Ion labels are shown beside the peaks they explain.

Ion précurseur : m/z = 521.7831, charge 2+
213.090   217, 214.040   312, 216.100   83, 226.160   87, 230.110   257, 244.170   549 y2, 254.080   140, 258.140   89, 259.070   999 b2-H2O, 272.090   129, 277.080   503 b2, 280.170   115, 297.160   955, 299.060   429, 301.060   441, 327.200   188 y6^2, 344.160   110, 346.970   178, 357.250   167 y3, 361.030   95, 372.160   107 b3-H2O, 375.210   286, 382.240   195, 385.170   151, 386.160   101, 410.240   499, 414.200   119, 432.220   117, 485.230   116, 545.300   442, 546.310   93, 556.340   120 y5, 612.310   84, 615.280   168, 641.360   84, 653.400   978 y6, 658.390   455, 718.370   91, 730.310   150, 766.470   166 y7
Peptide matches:
1. EM[Oxidation]IPAQLPK - 99%
PTMs: oxidation on M2
Chemical formula: C46H79N11O14S
Mass error: -1.2 ppm
Source protein: 2-hydroxyacyl-CoA lyase 2 (Ilvbl, A6K931)
Position in protein: 262-270
Order not shown by the fragments: E1-M2, A5-Q6, P8-K9

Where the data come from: Biological source: Rattus norvegicus. The proteins were cleaved with trypsin. Measurements were performed with Q Exactive HF-X as the instrument.